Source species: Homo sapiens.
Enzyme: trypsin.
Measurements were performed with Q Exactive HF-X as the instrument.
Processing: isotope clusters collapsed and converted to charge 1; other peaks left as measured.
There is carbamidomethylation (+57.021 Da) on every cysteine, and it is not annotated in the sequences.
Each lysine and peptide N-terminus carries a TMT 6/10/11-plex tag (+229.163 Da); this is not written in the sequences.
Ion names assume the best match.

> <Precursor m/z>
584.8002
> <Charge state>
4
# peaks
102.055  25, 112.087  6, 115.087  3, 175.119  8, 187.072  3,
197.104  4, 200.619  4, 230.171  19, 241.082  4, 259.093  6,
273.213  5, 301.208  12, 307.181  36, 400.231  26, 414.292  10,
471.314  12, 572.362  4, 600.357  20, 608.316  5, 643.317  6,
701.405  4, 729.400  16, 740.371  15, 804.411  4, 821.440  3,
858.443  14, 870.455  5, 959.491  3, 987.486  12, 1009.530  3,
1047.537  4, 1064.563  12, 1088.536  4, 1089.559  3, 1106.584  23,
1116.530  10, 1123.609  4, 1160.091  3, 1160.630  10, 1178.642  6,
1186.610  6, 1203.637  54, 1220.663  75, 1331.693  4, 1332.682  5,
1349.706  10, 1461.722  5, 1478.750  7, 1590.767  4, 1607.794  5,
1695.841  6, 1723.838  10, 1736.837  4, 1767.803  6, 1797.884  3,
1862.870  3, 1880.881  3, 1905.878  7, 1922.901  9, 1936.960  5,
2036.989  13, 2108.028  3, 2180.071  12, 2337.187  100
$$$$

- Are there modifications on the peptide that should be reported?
  Nope.

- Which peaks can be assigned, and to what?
  y1 +R (175.12); y4 +PAG (400.23); y4^2+ (200.62); y6^2+ +GR (307.18); y9 +AGE (870.46); y11 +PR (1123.61); y12 +P (1220.66); y13 +E (1349.71); y14 +E (1478.75); y15 +E (1607.79); y16 +E (1736.84); y18 +GE (1922.90); b1 +A (301.21); b2 +L (414.29); b3 +G (471.31); b4 +E (600.36); b5 +E (729.40); b6 +E (858.44); b7 +E (987.49); b8 +E (1116.53); b14 (1723.84); b16 +GR (1936.96); y10-NH3 (1009.53); y11-NH3 (1106.58); y12-NH3 (1203.64); y13-H2O (1331.69); y13-NH3 (1332.68); y14-NH3 (1461.72); y15-NH3 (1590.77); y18-NH3 (1905.88); a1 (273.21); a4 (572.36); a5 (701.41); a7 (959.49); a8 (1088.54); a14 (1695.84); GE internal (187.07); EE-H2O internal (241.08); EE internal (259.09); PPRAGE internal (608.32); E immonium (102.06); R-NH3 immonium (112.09); tag ion (230.17)

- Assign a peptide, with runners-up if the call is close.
  ALGEEEEEPPRAGEGRPAGR (99%)

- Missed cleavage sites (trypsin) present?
  Yes, 1; the enzyme did not cut after R11.